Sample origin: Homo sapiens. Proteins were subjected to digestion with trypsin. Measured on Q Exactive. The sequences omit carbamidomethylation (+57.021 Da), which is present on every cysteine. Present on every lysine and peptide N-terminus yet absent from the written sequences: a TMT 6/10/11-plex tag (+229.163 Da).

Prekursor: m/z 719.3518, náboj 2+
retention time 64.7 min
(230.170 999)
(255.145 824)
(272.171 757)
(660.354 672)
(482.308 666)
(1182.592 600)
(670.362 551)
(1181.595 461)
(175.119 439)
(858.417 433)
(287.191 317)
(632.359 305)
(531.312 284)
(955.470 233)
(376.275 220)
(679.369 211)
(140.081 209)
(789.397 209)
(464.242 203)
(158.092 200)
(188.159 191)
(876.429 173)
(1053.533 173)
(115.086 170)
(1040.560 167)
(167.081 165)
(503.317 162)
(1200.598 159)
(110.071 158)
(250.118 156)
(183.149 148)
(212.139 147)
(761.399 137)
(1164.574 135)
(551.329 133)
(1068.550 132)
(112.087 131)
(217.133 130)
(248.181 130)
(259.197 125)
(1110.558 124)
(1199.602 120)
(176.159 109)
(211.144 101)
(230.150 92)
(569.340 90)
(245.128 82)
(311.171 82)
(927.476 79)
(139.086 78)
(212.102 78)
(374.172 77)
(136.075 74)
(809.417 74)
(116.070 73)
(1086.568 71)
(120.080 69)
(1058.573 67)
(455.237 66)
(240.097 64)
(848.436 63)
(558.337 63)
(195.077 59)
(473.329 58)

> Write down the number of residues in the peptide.
Its length is 10 residues.

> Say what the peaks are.
175.119 = y(1), 272.171 = y(2), 482.308 = y(4), 287.191 = b(1), 531.312 = b(3), 660.354 = b(4), 789.397 = b(5), 158.092 = y(1)-NH3, 255.145 = y(2)-NH3, 551.329 = y(5)-H3PO4, 809.417 = y(7)-H3PO4, 1053.533 = y(9)-H3PO4, 858.417 = b(6)-H3PO4, 955.470 = b(7)-H3PO4, 1068.550 = b(8)-H3PO4, 259.197 = a(1), 503.317 = a(3), 632.359 = a(4), 761.399 = a(5), 670.362 = precursor-H3PO4^2+, 183.149 = internal PL-CO, 211.144 = internal PL, 217.133 = internal PF-CO, 245.128 = internal PF, 374.172 = internal PFE, 112.087 = Imm-R-NH3, 120.080 = Imm-F, 230.170 = cleaved tag

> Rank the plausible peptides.
GPFEES[Phospho]PLPR [secure, 99%]